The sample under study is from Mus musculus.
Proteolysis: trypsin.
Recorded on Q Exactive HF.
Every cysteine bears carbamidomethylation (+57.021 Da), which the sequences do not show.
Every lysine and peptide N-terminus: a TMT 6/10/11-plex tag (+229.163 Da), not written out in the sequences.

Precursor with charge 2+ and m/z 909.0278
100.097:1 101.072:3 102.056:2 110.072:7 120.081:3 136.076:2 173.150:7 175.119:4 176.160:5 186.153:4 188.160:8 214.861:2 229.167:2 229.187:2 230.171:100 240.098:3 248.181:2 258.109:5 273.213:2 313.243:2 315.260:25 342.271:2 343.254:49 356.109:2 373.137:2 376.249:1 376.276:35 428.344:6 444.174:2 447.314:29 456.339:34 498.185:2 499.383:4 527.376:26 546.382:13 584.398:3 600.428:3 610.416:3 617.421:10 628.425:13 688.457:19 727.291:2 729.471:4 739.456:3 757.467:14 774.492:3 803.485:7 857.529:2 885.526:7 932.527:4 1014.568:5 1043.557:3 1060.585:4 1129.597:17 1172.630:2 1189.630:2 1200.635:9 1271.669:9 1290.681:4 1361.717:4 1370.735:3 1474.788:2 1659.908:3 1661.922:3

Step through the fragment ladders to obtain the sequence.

The 2+ precursor ion, m/z 909.0278, has neutral mass 1816.041 Da.

From a start of water plus a proton (19.018), the y ions read from the C-terminal end:
y1 376.276: +357.258 = K(+229.16)
y2 447.314: +71.038 = A
y3 546.382: +99.068 = V
y4 617.421: +71.039 = A
y5 688.457: +71.036 = A
y6 803.485: +115.028 = D
y7 932.527: +129.042 = E
y8 1060.585: +128.058 = Q
y9 1189.630: +129.045 = E
y10 1290.681: +101.051 = T
y11 1361.717: +71.036 = A
y12 1474.788: +113.071 = L/I
Interval from the last y ion to the full peptide (MH+): 342.26 = L/I with the terminal +229.16

Stepping through the b ions from the N-terminus, beginning from a proton (1.007):
b1 343.254: +342.247 = L/I with the terminal +229.16
b2 456.339: +113.085 = L/I
b3 527.376: +71.037 = A
b4 628.425: +101.049 = T
b5 757.467: +129.042 = E
b6 885.526: +128.059 = Q
b7 1014.568: +129.042 = E
b8 1129.597: +115.029 = D
b9 1200.635: +71.038 = A
b10 1271.669: +71.034 = A
b11 1370.735: +99.066 = V
The gap from the last b ion to the whole peptide (MH+, less water) is 428.30, which corresponds to a gap (could be A + K(+229.16), in either order)

LLATEQEDAAVAK matches; calculated mass 1816.035 Da. These steps cannot tell L from I.

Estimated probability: 99%
Fragment matches: 101.072 [Imm-Q] | 102.056 [Imm-E] | 230.171 [whole tag] | 240.098 [internal-EQ-H2O] | 258.109 [internal-EQ] | 315.260 [a1] | 343.254 [b1] | 373.137 [internal-QED] | 376.276 [y1] | 428.344 [a2] | 444.174 [internal-QEDA] | 447.314 [y2] | 456.339 [b2] | 499.383 [a3] | 527.376 [b3] | 546.382 [y3] | 600.428 [a4] | 610.416 [b4-H2O] | 617.421 [y4] | 628.425 [b4] | 688.457 [y5] | 729.471 [a5] | 739.456 [b5-H2O] | 757.467 [b5] | 803.485 [y6] | 857.529 [a6] | 885.526 [b6] | 932.527 [y7] | 1014.568 [b7] | 1043.557 [y8-NH3] | 1060.585 [y8] | 1129.597 [b8] | 1189.630 [y9] | 1200.635 [b9] | 1271.669 [b10] | 1290.681 [y10] | 1361.717 [y11] | 1370.735 [b11] | 1474.788 [y12]